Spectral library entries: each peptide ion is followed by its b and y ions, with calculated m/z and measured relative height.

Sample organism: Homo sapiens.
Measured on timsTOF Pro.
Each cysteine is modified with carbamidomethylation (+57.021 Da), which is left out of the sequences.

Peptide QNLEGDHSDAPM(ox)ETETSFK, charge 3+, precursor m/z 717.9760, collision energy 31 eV
243.109, 0.57 (b2+); 294.181, 0.36 (y2+); 356.193, 0.34 (b3+)
381.213, 0.29 (y3+); 482.261, 0.27 (y4+); 485.235, 0.35 (b4+)
498.704, 0.33 (b9++); 534.223, 0.33 (b10++); 543.245, 1.00 (y9++)
578.763, 0.63 (y10++); 611.304, 0.23 (y5+); 712.351, 0.48 (y6+)
720.788, 0.39 (b13++); 748.322, 0.29 (y13++); 834.346, 0.06 (y15++)
841.394, 0.29 (y7+); 898.868, 0.37 (y16++); 955.410, 0.54 (y17++)
988.429, 0.22 (y8+); 1012.431, 0.13 (y18++); 1067.439, 0.31 (b10+)
1085.482, 0.17 (y9+); 1156.519, 0.13 (y10+); 1271.546, 0.17 (y11+)

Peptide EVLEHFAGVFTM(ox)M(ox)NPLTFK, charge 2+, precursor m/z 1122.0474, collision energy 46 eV
294.181, 0.84 (y2+); 395.229, 0.60 (y3+); 471.245, 0.67 (b4+)
508.313, 0.13 (y4+); 605.366, 0.29 (y5+); 608.304, 0.40 (b5+)
719.409, 0.13 (y6+); 755.372, 0.49 (b6+); 826.409, 0.64 (b7+)
883.431, 0.58 (b8+); 982.499, 1.00 (b9+); 1013.479, 0.15 (y8+)
1114.527, 0.60 (y9+); 1129.568, 0.25 (b10+); 1261.596, 0.59 (y10+)
1377.651, 0.13 (b12+); 1638.729, 0.42 (b14+)

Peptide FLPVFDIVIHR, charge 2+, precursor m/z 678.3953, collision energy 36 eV
261.160, 0.56 (b2+); 312.178, 0.39 (y2+); 358.213, 0.22 (b3+)
425.262, 0.96 (y3+); 457.281, 0.31 (b4+); 524.330, 0.47 (y4+)
637.414, 0.99 (y5+); 752.441, 0.76 (y6+); 832.460, 0.21 (b7+)
899.510, 1.00 (y7+); 998.578, 0.27 (y8+); 1095.631, 0.49 (y9+)

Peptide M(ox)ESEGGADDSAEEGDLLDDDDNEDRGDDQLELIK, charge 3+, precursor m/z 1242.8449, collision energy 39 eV
277.085, 0.60 (b2+); 364.117, 0.50 (b3+); 373.281, 0.81 (y3+)
493.160, 0.44 (b4+); 502.324, 0.41 (y4+); 550.181, 0.66 (b5+)
678.240, 0.69 (b7+); 715.860, 0.44 (y12++); 743.466, 0.30 (y6+)
793.267, 0.16 (b8+); 830.395, 0.66 (y14++); 858.493, 0.81 (y7+)
945.422, 0.62 (y16++); 995.326, 0.71 (b10+); 1002.935, 0.44 (y17++)
1059.477, 1.00 (y18++); 1116.019, 0.37 (y19++); 1202.043, 0.36 (y21++)
1331.086, 0.62 (y23++); 1410.120, 0.17 (y25++)

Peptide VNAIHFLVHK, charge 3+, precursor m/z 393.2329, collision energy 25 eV
284.172, 0.66 (y2+); 383.240, 0.30 (y3+); 390.729, 0.70 (y6++)
398.229, 1.00 (b7++); 398.240, 0.48 (b4+); 447.271, 0.52 (y7++)
496.324, 0.33 (y4+); 516.293, 0.45 (b9++); 535.299, 0.50 (b5+)
643.393, 0.75 (y5+); 682.367, 0.23 (b6+); 780.452, 0.43 (y6+)
795.451, 0.21 (b7+); 894.520, 0.20 (b8+)